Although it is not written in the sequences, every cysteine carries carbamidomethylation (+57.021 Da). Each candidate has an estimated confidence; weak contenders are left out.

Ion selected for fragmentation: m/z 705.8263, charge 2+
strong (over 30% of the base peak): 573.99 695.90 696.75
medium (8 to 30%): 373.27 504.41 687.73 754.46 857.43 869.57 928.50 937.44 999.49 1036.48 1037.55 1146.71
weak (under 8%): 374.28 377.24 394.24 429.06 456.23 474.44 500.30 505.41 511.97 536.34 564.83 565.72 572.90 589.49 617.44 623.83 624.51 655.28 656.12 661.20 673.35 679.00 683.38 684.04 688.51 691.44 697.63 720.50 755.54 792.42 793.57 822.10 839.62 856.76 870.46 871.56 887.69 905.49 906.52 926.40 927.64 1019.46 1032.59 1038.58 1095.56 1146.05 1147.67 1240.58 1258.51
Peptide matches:
* YTFAAHMDGTYK[+6.0201] [0.99]
Mods: a heavy SILAC label on K12 | Theoretical neutral mass: 1409.6381 Da | Explained intensity: 51% | Bonds covered: 10 of 11 | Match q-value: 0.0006 | From protein: Transmembrane emp24 domain-containing protein 2 (Tmed2, Q9R0Q3) | Position in protein: 80-91 | Taxon: Mus musculus | Measured neutral mass: 1409.638 Da | Residues the ladder does not order: G9-T10
Fragment assignments: 474.44 (y4) | 589.49 (y5) | 720.50 (y6) | 857.43 (y7) | 928.50 (y8) | 999.49 (y9) | 500.30 (y9^2) | 1146.71 (y10) | 573.99 (y10^2) | 624.51 (y11^2) | 691.44 (b6) | 937.44 (b8) | 1095.56 (b10) | 1258.51 (b11) | 394.24 (b3-H2O) | 536.34 (b5-H2O) | 673.35 (b6-H2O) | 1240.58 (b11-H2O) | 696.75 (parent-H2O^2) | 1147.67 (y10+i)

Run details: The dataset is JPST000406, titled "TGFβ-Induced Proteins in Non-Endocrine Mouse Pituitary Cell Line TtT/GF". In terms of species, the sample is from Mus musculus. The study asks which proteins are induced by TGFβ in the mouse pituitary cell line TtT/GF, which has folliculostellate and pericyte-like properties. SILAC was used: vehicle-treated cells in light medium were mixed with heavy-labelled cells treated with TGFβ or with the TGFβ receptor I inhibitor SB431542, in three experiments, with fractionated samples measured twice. Sample details: strain: TtT/GF; material: cultured cells; silac mix: vehicle (light) and SB431542 TGFβ receptor I inhibitor (heavy); fraction: fraction 22. Proteolytic enzyme: trypsin. Recorded on LTQ Orbitrap. Fragments were measured at unit resolution, so match them within 0.5 m/z.